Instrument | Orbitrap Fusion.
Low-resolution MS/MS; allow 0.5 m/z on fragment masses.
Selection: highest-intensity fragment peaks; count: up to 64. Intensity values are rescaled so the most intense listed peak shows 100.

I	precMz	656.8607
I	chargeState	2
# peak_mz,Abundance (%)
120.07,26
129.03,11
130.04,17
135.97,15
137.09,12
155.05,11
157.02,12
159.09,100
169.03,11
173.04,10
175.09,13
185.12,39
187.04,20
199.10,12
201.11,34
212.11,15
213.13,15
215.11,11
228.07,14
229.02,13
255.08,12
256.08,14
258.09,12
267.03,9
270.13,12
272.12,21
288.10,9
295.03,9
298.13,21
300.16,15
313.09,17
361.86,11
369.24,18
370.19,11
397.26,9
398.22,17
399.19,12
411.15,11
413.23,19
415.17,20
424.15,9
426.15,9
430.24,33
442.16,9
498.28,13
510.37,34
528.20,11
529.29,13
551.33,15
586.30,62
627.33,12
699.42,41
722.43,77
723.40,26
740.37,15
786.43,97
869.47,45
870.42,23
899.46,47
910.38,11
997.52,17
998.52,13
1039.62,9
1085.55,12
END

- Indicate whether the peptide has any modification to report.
  Yes, it bears a heavy SILAC label on R12.

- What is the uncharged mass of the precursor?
  The value is 1311.707 Da, the product of (m/z − 1.00728) and 2.

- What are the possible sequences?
  EGSGLFPDLLVR(+10.01), almost certain

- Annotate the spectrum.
  a2 (159.09), y6 (722.43), y7 (869.47), y1 (185.12), y4 (510.37), imm. F (120.07), y6 M+1 (723.40), y7 M+1 (870.42), b2 (187.04), b4-18 (313.09), b3-18 (256.08), y6(2+) (361.86), b2-18 (169.03), b5-18 (426.15), y9 (1039.62), y3 (397.26)

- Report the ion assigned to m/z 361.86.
  m/z 361.86 represents y6(2+), namely the last 6 residues (PDLLVR), charge 2+.

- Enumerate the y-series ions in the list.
  y1, y3, y4, y6, y7 and y9.

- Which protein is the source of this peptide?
  Dynein axonemal assembly factor 5 (DNAAF5, Q86Y56), residues 815 to 826.